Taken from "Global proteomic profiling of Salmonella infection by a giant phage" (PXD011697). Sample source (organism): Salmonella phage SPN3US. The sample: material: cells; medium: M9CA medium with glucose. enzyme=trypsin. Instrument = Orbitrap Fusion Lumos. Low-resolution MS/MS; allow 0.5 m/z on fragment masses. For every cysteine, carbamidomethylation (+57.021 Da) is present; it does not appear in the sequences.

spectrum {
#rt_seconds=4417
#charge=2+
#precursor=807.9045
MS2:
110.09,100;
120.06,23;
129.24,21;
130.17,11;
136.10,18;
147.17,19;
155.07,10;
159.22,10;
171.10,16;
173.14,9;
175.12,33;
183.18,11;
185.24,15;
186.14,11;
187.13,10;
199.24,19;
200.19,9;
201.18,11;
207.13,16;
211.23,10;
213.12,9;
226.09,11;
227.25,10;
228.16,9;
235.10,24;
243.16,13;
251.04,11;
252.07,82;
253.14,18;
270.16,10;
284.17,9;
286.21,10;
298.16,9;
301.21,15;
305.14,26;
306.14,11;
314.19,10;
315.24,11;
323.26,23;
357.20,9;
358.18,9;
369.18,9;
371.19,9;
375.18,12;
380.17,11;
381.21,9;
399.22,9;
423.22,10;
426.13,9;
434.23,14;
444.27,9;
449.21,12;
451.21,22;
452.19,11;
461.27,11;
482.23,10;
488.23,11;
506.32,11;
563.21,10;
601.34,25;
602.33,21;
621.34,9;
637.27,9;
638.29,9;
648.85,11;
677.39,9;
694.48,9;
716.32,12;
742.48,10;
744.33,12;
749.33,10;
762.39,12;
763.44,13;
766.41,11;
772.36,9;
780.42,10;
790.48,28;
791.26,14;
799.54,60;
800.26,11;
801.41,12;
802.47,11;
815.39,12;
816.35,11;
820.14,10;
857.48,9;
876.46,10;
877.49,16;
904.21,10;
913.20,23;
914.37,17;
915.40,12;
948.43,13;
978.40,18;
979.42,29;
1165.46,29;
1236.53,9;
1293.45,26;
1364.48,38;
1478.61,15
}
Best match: HNAGAWYVDLLAER, near certain
Mass error: -0.4 ppm; Share of listed intensity explained: 25%; Bond coverage: 11 of 13; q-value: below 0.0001; Measured neutral mass: 1613.794 Da
Peak annotations:
y1: 175.12
y3: 375.18
y4: 488.23
y5: 601.34
y6: 716.32
y7: 815.39
y8: 978.40
b2: 252.07
b3: 323.26
b4: 380.17
b5: 451.21
b6: 637.27
b7: 800.26
y3-H2O: 357.20
b2-NH3: 235.10
b3-H2O: 305.14
b5-NH3: 434.23
a5: 423.22
Imm-Y: 136.10
Imm-W: 159.22